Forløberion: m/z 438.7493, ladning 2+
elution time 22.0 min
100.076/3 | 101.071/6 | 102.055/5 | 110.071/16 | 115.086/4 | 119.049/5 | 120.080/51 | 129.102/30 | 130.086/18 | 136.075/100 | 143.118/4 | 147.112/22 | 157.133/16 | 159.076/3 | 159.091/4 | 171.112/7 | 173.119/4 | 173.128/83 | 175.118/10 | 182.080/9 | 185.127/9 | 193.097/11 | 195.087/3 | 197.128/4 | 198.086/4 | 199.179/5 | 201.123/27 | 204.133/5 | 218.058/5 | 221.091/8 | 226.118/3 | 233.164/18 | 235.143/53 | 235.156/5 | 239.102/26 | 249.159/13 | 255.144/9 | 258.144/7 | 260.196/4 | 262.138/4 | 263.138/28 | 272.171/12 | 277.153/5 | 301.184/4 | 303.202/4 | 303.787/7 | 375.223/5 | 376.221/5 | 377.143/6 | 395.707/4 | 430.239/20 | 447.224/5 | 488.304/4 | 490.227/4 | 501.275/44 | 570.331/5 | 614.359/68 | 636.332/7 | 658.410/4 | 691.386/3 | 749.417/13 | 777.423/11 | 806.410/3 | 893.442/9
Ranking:
#1 VYLAGTPR (99%)
Elemental formula: C40H65N11O11; Share of listed intensity explained: 45%; Source protein: Switch-associated protein 70-like (LOC116303334, A0A6P8IQN5)
Peak identities:
136.075 → imm. Y
614.359 → y6
235.143 → a2
501.275 → y5
263.138 → b2
430.239 → y4
157.133 → internal LA-28
249.159 → internal YL-28
272.171 → y2
777.423 → y7
175.118 → y1
255.144 → y2-17
185.127 → internal LA
277.153 → internal YL
376.221 → b3
159.076 → internal GT

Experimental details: Taxon: Actinia fragacea. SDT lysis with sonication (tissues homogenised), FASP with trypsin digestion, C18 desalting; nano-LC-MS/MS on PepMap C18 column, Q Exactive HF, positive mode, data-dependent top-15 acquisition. enzyme=trypsin. Instrument and fragmentation method: Q Exactive HF, HCD.